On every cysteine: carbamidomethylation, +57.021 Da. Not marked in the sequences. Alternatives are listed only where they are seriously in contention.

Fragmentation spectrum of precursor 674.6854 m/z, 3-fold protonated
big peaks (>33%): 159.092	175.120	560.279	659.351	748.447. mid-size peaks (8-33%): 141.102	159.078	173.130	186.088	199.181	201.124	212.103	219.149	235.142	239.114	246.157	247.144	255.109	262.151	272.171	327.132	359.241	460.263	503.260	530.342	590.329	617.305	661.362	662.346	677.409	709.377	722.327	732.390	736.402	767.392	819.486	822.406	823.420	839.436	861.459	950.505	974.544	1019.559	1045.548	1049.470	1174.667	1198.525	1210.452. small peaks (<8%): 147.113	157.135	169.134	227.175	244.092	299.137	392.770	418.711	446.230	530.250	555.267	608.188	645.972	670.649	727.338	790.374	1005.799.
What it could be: {"VFLANSGAEANEAAFK[+43.0058]LAR": 0.40}
Fragment ions: 175.120 (y(1)), 219.149 (a(2)), 246.157 (y(2)), 247.144 (b(2)), 359.241 (y(3)), 530.342 (y(4)), 677.409 (y(5)), 748.447 (y(6)), 819.486 (y(7)), 1045.548 (y(9)-NH3)

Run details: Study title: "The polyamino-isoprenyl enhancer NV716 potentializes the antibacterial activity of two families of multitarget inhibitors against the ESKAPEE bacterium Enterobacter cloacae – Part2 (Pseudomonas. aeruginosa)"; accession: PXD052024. This one is from Pseudomonas aeruginosa BWHPSA046. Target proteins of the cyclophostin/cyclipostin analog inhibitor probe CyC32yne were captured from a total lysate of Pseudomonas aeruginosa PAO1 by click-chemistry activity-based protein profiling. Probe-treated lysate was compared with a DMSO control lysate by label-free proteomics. Recorded for this sample: strain: PAO1; material: total cell lysate; extract: streptavidin enrichment of desthiobiotin-clicked proteins. The proteins underwent trypsin digestion. MS instrument: Q Exactive Plus. Multiply charged fragments may be listed at their singly charged m/z, since the data were charge-deconvoluted.